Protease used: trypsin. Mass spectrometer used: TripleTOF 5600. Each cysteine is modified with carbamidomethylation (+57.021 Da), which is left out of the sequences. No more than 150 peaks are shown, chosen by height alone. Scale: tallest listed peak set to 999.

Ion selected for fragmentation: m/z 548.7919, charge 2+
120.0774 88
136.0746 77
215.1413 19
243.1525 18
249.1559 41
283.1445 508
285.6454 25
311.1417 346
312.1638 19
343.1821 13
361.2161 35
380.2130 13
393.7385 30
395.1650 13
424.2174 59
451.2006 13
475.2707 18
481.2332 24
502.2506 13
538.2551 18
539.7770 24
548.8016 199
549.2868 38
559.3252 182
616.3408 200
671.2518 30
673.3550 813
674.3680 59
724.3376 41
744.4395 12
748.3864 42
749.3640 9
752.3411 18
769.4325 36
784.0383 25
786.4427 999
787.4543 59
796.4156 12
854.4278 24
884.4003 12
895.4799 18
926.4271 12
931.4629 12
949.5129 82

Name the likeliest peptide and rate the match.
  FYLGGPTSVR | 0.99

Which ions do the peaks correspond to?
361.22 is y3; 559.33 is y5; 616.34 is y6; 673.36 is y7; 786.44 is y8; 949.51 is y9; 311.14 is b2; 424.22 is b3; 538.26 is b5; 769.43 is y8-NH3; 283.14 is a2; 539.78 is precursor-H2O(2+); 136.07 is imm Y

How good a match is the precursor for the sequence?
Calculation gives m/z 548.7929, hence an error of -1.9 ppm.

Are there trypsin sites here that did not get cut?
Zero.